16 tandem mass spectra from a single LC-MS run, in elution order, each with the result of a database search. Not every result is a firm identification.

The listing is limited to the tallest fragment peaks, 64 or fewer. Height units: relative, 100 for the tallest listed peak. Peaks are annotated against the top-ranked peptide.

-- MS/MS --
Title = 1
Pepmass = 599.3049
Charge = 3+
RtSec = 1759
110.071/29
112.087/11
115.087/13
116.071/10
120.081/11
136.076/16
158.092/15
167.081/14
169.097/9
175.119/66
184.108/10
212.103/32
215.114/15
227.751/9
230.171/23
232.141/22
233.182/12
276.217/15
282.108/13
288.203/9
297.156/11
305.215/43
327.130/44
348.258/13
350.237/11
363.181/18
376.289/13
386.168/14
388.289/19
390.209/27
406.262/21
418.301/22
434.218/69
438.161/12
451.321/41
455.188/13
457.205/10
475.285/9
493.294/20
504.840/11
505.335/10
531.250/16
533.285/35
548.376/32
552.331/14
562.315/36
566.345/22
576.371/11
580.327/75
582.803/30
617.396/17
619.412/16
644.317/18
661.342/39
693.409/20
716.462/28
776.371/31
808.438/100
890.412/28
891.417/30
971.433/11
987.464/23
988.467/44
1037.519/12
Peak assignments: 112.087: Imm-R-NH3, 158.092: y(1)-NH3, 175.119: y(1), 184.108: internal PN-CO, 212.103: internal PN, 215.114: y(2)-NH3, 232.141: y(2), 305.215: cleaved tag, 327.130: internal DPN, 363.181: y(3), 406.262: b(1), 434.218: y(4), 455.188: internal PNDQ, 457.205: internal NDQV, 475.285: b(2)-H2O, 493.294: b(2), 533.285: y(5), 552.331: a(3), 562.315: b(3)-H2O, 580.327: b(3), 644.317: y(6)-NH3, 661.342: y(6), 693.409: b(4), 776.371: y(7), 808.438: b(5), 890.412: y(8), 891.417: y(8)+i, 987.464: y(9), 988.467: y(9)+i
Rank 1: [TMTpro]-TSSLDPNDQVAMGR picked at isotope +1 [high]
Bonds covered: 13 of 13
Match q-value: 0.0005

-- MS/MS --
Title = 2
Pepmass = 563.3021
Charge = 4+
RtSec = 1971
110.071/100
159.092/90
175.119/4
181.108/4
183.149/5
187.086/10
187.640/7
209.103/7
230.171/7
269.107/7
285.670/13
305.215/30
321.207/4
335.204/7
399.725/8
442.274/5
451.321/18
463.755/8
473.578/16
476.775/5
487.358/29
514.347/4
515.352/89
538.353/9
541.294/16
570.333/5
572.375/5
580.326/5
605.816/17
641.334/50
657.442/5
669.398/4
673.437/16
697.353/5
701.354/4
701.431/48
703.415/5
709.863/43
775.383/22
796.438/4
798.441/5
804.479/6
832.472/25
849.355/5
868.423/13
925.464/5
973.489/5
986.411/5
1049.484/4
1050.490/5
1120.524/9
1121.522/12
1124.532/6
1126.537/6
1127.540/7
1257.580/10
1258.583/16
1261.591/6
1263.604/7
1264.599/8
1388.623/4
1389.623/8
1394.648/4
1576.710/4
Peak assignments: 110.071: Imm-H, 159.092: Imm-W, 181.108: internal HA-CO, 209.103: internal HA, 269.107: internal MH, 305.215: cleaved tag, 451.321: y(1), 473.578: y(9)³⁺, 476.775: y(5)²⁺, 487.358: a(2), 515.352: b(2), 538.353: y(2), 541.294: y(6)²⁺, 605.816: y(7)²⁺, 641.334: y(8)²⁺, 673.437: a(3), 701.354: y(9)-NH3²⁺, 701.431: b(3), 709.863: y(9)²⁺, 775.383: y(10)²⁺, 796.438: y(4), 804.479: a(4), 832.472: b(4), 868.423: y(11)²⁺
Rank 1: [TMTpro]-PIWMHAEEREESK[TMTpro] [high]
Precursor mass error: +1.5 ppm
Bonds covered: 10 of 12
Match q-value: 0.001

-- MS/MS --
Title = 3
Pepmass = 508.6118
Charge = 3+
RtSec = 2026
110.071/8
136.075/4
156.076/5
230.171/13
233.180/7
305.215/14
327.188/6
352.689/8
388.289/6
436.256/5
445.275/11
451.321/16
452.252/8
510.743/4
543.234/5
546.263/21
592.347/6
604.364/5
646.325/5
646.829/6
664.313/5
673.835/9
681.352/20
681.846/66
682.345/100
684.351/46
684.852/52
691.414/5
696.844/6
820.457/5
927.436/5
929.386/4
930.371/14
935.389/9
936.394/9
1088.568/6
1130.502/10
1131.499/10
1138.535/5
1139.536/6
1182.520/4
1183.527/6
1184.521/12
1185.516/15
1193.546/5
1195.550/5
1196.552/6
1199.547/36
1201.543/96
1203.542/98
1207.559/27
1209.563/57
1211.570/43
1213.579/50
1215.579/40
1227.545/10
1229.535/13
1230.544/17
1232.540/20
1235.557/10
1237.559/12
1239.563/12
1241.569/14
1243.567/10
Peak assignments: none made
Rank 1: no peptide assigned

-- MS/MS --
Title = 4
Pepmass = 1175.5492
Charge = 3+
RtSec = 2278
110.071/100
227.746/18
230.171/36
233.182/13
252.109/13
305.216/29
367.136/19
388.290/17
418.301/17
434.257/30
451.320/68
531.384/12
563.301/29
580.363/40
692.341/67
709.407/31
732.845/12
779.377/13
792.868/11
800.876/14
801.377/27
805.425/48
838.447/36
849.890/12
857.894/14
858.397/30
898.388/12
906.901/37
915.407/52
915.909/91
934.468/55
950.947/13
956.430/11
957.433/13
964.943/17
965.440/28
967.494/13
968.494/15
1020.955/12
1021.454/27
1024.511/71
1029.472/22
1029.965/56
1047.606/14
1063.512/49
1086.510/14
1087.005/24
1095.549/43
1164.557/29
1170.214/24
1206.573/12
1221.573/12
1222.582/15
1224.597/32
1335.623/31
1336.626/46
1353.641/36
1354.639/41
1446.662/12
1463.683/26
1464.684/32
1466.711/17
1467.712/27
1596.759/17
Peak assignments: 110.071: Imm-H, 252.109: internal HN, 305.216: cleaved tag, 367.136: internal HND, 434.257: b(1), 451.320: y(1), 563.301: b(2), 580.363: y(2), 692.341: b(3), 709.407: y(3), 800.876: b(11)²⁺, 801.377: b(11)²⁺+i, 805.425: b(4), 838.447: y(4), 857.894: b(12)²⁺, 858.397: b(12)²⁺+i, 906.901: b(13)-NH3²⁺, 915.407: b(13)²⁺, 915.909: b(13)²⁺+i, 934.468: b(5), 956.430: b(14)-NH3²⁺, 964.943: b(14)²⁺, 965.440: b(14)²⁺+i, 967.494: y(5), 968.494: y(5)+i, 1020.955: b(15)-NH3²⁺, 1021.454: b(15)-NH3²⁺+i, 1024.511: y(6), 1029.472: b(15)²⁺, 1029.965: b(15)²⁺+i, 1063.512: b(6), 1086.510: y(16)-NH3²⁺, 1087.005: y(16)-NH3²⁺+i, 1095.549: y(7), 1164.557: b(7), 1206.573: y(8)-H2O, 1221.573: b(8), 1222.582: b(8)+i, 1224.597: y(8), 1335.623: b(9), 1336.626: b(9)+i, 1353.641: y(9), 1354.639: y(9)+i, 1446.662: b(10)-NH3, 1463.683: b(10), 1464.684: b(10)+i, 1466.711: y(10), 1467.712: y(10)+i
Rank 1: [TMTpro]-EEELEETGNQHNDVEIEEAGEEEEK[TMTpro] picked at isotope +1 [medium]

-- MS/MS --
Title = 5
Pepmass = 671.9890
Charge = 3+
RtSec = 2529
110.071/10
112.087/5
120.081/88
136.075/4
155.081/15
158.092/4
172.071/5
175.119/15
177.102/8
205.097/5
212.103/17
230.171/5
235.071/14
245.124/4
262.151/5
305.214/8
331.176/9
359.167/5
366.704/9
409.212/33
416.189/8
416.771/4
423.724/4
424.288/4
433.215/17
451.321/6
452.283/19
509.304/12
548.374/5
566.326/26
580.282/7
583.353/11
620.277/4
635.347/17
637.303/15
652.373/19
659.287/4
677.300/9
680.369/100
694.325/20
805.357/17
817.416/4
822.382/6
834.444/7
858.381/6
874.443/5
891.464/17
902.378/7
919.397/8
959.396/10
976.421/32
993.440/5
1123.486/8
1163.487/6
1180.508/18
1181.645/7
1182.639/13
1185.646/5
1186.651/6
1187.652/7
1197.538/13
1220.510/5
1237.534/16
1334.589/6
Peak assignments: none made
Rank 1: no peptide assigned

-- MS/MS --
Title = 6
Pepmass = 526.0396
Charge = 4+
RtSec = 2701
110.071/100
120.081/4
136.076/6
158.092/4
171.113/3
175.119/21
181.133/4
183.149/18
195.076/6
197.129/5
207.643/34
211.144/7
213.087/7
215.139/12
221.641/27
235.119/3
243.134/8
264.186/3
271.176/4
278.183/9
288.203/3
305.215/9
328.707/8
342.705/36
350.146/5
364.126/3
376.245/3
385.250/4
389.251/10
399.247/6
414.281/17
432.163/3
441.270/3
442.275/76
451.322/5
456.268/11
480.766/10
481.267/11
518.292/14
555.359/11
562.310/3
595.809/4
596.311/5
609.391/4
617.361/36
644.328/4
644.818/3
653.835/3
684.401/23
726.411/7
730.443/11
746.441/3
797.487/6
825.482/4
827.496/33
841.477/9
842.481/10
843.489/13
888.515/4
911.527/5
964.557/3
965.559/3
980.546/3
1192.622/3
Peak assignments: 110.071: Imm-H, 158.092: y(1)-NH3, 175.119: y(1), 183.149: internal PI-CO, 195.076: internal PD[Dehydrated], 197.129: internal TL-H2O, 211.144: internal PI, 215.139: internal TL, 221.641: b(1)²⁺, 235.119: internal HP, 243.134: internal LE, 271.176: y(2)-NH3, 278.183: b(2)²⁺, 288.203: y(2), 305.215: cleaved tag, 342.705: b(3)²⁺, 389.251: y(3), 399.247: b(4)²⁺, 414.281: a(1), 442.275: b(1), 456.268: b(5)²⁺, 518.292: y(4), 555.359: b(2), 595.809: y(10)²⁺, 596.311: y(10)²⁺+i, 684.401: b(3), 797.487: b(4), 911.527: b(5)
Rank 1: [TMTpro]-HLEINPD[Dehydrated]HPIMETLR [very low] / [TMTpro]-HLEINPDHPIME[Dehydrated]TLR [very low]

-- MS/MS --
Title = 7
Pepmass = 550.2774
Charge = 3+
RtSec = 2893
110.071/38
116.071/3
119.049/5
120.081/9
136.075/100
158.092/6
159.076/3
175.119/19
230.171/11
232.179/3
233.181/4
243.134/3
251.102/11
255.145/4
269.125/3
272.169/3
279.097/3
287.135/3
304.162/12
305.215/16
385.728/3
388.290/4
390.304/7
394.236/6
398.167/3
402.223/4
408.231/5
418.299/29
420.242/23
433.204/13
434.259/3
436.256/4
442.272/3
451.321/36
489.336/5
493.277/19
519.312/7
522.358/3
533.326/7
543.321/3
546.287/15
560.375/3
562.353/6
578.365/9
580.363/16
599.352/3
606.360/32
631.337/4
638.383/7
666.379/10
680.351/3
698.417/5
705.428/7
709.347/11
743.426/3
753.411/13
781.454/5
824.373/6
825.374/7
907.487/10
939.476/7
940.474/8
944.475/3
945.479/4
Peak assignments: 136.075: Imm-Y, 158.092: y(1)-NH3, 175.119: y(1), 287.135: y(2)-NH3, 304.162: y(2), 305.215: cleaved tag, 390.304: a(1), 418.299: b(1), 433.204: y(3), 546.287: y(4), 638.383: b(3), 709.347: y(5), 753.411: b(4), 824.373: y(6), 825.374: y(6)+i, 939.476: b(6), 940.474: b(6)+i
Rank 1: [TMTpro]-LYGDADYLEER picked at isotope +1 [high]
Bonds covered: 9 of 10
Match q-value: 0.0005

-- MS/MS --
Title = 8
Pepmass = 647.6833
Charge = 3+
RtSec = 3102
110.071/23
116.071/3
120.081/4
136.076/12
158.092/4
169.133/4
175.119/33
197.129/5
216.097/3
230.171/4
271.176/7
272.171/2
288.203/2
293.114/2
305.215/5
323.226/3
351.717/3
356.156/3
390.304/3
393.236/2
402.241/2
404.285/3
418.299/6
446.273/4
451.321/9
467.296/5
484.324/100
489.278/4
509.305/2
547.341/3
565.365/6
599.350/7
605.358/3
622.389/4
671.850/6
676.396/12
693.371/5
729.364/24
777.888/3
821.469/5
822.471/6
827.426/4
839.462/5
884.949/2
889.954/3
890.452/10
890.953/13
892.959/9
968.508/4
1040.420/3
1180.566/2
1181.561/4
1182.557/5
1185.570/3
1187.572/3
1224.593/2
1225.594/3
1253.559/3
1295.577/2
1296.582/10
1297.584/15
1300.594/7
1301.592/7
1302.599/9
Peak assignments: 110.071: Imm-H, 120.081: Imm-F, 158.092: y(1)-NH3, 169.133: internal PV-CO, 175.119: y(1), 197.129: internal PV, 271.176: y(2)-NH3, 288.203: y(2), 305.215: cleaved tag, 351.717: b(3)²⁺, 390.304: a(1), 393.236: b(4)-H2O²⁺, 402.241: b(4)²⁺, 418.299: b(1), 467.296: y(4)-NH3, 484.324: y(4), 565.365: b(2), 599.350: y(5), 671.850: b(9)²⁺, 729.364: b(10)²⁺, 777.888: b(11)²⁺, 827.426: b(12)²⁺
Rank 1: [TMTpro]-IFHTVTTTDDPVIR with a sodium ion in place of a proton (+21.982 Da) (unlocalised) [fairly high]

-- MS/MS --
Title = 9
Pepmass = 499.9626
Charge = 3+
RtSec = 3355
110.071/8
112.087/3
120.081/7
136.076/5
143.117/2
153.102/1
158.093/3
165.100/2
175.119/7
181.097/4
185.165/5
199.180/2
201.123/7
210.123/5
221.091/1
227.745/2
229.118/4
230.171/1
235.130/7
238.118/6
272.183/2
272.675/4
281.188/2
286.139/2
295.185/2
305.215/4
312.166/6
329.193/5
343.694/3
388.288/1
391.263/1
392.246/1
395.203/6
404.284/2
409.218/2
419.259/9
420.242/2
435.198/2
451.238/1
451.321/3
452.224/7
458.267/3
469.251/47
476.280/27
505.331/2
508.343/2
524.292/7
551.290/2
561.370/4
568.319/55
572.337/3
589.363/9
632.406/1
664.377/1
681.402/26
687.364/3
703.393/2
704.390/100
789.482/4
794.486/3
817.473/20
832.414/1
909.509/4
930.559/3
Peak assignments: 112.087: Imm-R-NH3, 153.102: internal T[Dehydrated]P-CO, 158.093: y(1)-NH3, 165.100: y(3)²⁺, 175.119: y(1), 181.097: internal T[Dehydrated]P, 201.123: internal ID-CO, 229.118: internal ID, 235.130: y(5)²⁺, 238.118: internal GT[Dehydrated]P, 286.139: internal GID, 305.215: cleaved tag, 312.166: y(3)-NH3, 329.193: y(3), 391.263: a(1), 395.203: y(4)-NH3, 419.259: b(1), 451.238: y(5)-H2O, 452.224: y(5)-NH3, 458.267: b(2)-H2O, 469.251: y(5), 476.280: b(2), 551.290: y(6)-NH3, 561.370: a(3), 568.319: y(6), 572.337: b(3)-NH3, 589.363: b(3), 664.377: y(7)-NH3, 681.402: y(7), 687.364: b(4)-NH3, 704.390: b(4), 789.482: a(5), 794.486: y(8), 817.473: b(5), 909.509: y(9), 930.559: b(6)
Rank 1: [TMTpro]-NGIDILVGT[Dehydrated]PGR [fairly high]
Precursor mass error: +1.6 ppm
Bonds covered: 9 of 11
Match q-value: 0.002

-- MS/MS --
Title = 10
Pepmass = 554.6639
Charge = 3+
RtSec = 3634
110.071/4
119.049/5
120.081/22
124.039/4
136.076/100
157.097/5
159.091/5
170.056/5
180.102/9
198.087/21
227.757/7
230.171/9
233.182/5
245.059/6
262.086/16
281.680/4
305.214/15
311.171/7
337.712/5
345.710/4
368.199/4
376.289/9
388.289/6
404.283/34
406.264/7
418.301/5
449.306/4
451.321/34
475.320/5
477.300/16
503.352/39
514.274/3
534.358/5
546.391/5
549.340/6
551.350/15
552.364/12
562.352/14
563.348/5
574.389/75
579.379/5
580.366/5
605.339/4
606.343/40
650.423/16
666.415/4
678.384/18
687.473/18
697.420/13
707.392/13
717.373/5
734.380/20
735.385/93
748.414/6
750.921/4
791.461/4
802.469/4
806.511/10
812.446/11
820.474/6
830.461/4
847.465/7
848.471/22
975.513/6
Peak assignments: none made
Rank 1: no confident match

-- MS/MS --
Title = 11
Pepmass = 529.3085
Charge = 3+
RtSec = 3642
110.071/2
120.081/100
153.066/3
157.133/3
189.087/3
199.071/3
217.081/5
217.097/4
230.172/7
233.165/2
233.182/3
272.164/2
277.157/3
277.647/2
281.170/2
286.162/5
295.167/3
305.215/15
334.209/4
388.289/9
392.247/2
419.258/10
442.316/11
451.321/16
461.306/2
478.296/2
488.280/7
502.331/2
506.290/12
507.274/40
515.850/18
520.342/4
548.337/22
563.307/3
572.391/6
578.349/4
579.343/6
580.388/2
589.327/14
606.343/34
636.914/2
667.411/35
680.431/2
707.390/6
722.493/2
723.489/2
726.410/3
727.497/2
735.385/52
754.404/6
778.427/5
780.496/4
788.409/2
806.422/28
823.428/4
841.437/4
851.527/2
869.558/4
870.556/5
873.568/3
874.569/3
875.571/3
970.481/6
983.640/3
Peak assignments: 120.081: Imm-F, 217.097: internal FS[Dehydrated], 305.215: cleaved tag, 334.209: y(3)²⁺, 392.247: b(1), 451.321: y(1), 502.331: y(2)-H2O, 507.274: b(2), 520.342: y(2), 578.349: a(3), 589.327: y(8)-NH3²⁺, 606.343: b(3), 667.411: y(3), 707.390: a(4), 735.385: b(4), 778.427: a(5), 780.496: y(4), 788.409: b(5)-H2O, 806.422: b(5), 851.527: y(5)
Rank 1: [TMTpro]-SDVEAIFS[Dehydrated]K[TMTpro] [fairly high]
Precursor mass error: +1.8 ppm
Bonds covered: 8 of 8
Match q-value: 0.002

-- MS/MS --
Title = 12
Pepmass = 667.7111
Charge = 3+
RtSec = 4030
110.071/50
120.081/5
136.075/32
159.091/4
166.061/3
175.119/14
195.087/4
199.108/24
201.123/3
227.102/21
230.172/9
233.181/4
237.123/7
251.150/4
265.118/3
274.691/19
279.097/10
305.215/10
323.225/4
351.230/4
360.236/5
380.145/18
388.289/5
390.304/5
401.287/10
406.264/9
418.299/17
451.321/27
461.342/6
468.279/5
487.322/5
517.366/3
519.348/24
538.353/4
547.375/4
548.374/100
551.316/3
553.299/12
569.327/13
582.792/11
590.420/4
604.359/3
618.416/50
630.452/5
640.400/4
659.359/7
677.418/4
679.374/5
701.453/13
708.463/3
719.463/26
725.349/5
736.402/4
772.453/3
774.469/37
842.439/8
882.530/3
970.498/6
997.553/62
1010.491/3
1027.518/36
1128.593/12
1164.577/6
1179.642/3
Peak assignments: 136.075: Imm-Y, 199.108: internal PE-CO, 201.123: internal VT, 227.102: internal PE, 237.123: internal TY-CO, 265.118: internal TY, 274.691: y(2)²⁺, 279.097: internal YD, 305.215: cleaved tag, 380.145: internal TYD, 406.264: b(1), 451.321: y(1), 519.348: b(2), 548.374: y(2), 590.420: a(3), 618.416: b(3), 677.418: y(3), 701.453: b(4)-H2O, 719.463: b(4), 774.469: y(4), 882.530: b(5), 997.553: b(6), 1128.593: b(7)
Rank 1: [TMTpro]-TLVTYDMVPEPK[TMTpro] [high]
Precursor mass error: -1.7 ppm
Bonds covered: 11 of 11
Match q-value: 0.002
Termini: one end was not made by the enzyme

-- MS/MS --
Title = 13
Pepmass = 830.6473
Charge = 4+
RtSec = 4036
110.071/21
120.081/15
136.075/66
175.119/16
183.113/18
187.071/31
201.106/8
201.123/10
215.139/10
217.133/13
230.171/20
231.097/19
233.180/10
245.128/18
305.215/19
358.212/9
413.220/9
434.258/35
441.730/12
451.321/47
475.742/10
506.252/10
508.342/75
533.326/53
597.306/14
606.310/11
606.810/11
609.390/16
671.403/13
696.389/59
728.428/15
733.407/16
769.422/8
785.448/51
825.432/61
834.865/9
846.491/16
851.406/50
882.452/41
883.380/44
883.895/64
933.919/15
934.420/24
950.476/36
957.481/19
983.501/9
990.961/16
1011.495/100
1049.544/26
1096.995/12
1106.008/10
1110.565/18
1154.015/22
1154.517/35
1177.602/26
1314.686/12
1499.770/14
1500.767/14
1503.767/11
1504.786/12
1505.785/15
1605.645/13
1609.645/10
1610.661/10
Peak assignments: 136.075: Imm-Y, 183.113: internal VT-H2O, 187.071: internal EG, 201.123: internal VT, 215.139: internal LT, 231.097: internal TE, 305.215: cleaved tag, 434.258: b(1), 451.321: y(1), 508.342: y(2), 533.326: b(2), 671.403: y(3), 696.389: b(3), 728.428: y(4), 785.448: y(5), 825.432: b(4), 834.865: y(12)²⁺, 882.452: b(5), 933.919: y(14)²⁺, 934.420: y(14)²⁺+i, 983.501: a(6), 1011.495: b(6), 1096.995: y(17)-NH3²⁺, 1110.565: b(7)
Rank 1: [TMTpro]-EVYEGEVTELTPC[Carbamidomethyl]ETENPMGGYGK[TMTpro] with a sodium ion in place of a proton (+21.982 Da) (unlocalised) [fairly high]

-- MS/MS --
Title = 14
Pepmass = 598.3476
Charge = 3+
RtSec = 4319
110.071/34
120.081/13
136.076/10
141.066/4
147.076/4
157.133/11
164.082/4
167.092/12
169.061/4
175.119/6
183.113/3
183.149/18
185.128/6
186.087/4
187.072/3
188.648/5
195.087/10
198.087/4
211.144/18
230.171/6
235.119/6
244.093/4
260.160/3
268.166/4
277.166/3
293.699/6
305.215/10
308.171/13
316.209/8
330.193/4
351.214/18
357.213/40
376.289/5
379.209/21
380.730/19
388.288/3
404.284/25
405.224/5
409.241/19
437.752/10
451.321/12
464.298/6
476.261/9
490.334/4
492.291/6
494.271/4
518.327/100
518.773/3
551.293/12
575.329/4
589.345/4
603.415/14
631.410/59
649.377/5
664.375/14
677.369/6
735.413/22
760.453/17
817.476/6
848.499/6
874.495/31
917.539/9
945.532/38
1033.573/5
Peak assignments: 110.071: Imm-H, 147.076: y(2), 157.133: internal AI-CO, 167.092: internal GH-CO, 169.061: internal EG-H2O, 183.149: internal PL-CO, 185.128: internal AI, 186.087: internal GGA, 187.072: internal EG, 195.087: internal GH, 211.144: internal PL, 235.119: internal HP, 244.093: internal EGG, 260.160: y(3), 268.166: internal PLG, 305.215: cleaved tag, 308.171: internal LGH, 357.213: y(4), 376.289: a(1), 379.209: internal ALGH, 404.284: b(1), 405.224: internal LGHP, 490.334: a(2), 494.271: y(5), 518.327: b(2), 551.293: y(6), 603.415: a(3), 631.410: b(3), 664.375: y(7), 735.413: y(8), 760.453: b(4), 817.476: b(5), 848.499: y(9), 874.495: b(6), 917.539: a(7), 945.532: b(7), 1033.573: y(12)
Rank 1: [TMTpro]-VNIEGGAIALGHPLGA [high]
Precursor mass error: +2.3 ppm
Bonds covered: 14 of 15
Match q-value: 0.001
Termini: one end was not made by the enzyme

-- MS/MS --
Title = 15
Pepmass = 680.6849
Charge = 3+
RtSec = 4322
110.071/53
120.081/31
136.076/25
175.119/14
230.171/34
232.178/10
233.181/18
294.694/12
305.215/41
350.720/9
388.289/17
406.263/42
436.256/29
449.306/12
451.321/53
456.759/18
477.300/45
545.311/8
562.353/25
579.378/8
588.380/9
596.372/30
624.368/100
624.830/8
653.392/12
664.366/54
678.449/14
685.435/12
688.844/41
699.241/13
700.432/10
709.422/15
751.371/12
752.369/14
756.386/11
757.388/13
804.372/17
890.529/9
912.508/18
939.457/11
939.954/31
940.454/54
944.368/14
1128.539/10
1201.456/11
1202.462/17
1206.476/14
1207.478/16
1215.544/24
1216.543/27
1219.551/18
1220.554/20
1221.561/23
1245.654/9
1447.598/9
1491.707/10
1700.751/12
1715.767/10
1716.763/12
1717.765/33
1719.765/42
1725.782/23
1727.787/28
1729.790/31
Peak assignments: 120.081: Imm-F, 305.215: cleaved tag, 436.256: b(1), 451.321: y(1), 456.759: y(5)²⁺, 562.353: y(2)-NH3, 579.378: y(2), 664.366: b(3), 678.449: y(3), 688.844: y(9)²⁺, 912.508: y(5), 1128.539: b(7), 1491.707: y(10)
Rank 1: [TMTpro]-MIDMGFEPDVQK[TMTpro] plus a sodium ion in place of a proton (+21.982 Da), site not determined [fairly high]

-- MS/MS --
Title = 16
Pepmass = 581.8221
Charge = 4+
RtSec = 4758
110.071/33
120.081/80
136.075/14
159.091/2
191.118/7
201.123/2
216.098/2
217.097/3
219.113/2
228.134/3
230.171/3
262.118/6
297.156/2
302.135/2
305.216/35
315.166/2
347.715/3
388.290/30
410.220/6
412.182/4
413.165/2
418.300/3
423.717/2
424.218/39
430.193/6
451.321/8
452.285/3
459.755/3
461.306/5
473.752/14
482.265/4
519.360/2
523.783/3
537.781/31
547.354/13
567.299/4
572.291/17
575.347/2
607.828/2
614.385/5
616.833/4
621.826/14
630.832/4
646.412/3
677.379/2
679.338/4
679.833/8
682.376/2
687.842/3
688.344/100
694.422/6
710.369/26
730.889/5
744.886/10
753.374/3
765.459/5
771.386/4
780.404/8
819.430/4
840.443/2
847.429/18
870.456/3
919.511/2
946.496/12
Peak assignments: none made
Rank 1: unknown

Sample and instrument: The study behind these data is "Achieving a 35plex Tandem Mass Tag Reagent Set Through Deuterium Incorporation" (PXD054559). Origin (species): Homo sapiens. Sample details: material: cells. The peptides come from proteins digested with trypsin. Fragmentation method: HCD.